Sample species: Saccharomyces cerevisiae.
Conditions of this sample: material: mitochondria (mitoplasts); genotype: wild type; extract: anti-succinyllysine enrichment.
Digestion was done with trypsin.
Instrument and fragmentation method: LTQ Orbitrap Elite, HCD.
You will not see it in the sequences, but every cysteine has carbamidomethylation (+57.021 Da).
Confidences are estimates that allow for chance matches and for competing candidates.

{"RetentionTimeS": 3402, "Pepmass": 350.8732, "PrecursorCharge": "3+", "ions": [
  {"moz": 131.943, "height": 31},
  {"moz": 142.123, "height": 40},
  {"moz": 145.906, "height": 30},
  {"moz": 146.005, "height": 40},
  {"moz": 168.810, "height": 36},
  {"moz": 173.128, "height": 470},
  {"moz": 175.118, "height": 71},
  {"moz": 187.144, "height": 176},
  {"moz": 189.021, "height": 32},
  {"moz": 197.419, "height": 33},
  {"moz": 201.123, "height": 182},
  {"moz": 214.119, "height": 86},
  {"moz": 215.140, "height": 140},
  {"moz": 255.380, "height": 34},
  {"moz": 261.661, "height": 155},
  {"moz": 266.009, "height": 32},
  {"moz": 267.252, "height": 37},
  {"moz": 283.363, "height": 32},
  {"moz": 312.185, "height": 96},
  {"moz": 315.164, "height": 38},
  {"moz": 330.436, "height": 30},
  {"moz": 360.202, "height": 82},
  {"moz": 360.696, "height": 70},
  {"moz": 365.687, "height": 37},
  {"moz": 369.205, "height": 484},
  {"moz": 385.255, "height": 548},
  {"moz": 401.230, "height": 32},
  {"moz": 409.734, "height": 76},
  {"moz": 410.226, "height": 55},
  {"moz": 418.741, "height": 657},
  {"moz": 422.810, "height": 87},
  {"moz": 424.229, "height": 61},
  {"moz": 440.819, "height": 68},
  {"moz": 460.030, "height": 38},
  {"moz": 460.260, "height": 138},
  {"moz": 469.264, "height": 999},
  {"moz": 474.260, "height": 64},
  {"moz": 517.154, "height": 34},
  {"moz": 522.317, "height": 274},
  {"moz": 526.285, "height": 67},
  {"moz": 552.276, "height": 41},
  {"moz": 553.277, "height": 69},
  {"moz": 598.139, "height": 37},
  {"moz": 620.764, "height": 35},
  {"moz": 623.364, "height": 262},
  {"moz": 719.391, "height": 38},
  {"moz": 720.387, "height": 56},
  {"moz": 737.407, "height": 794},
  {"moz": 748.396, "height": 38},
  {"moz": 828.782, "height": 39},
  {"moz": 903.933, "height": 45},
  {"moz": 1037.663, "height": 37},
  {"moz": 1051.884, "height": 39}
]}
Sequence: ITVNTHPIR
P(correct): 99%
Alternatives: none found
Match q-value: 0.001; Organism: Saccharomyces cerevisiae
What each peak is:
* 173.13 = internal TV-CO
* 175.12 = y1
* 187.14 = a2
* 201.12 = internal TV
* 214.12 = internal VN
* 215.14 = b2
* 261.66 = y4++
* 312.19 = y5++
* 315.16 = internal TVN
* 360.20 = y6-H2O++
* 360.70 = y6-NH3++
* 369.21 = y6++
* 385.26 = y3
* 409.73 = y7-H2O++
* 410.23 = y7-NH3++
* 418.74 = y7++
* 460.26 = y8-H2O++
* 469.26 = y8++
* 522.32 = y4
* 623.36 = y5
* 719.39 = y6-H2O
* 720.39 = y6-NH3
* 737.41 = y6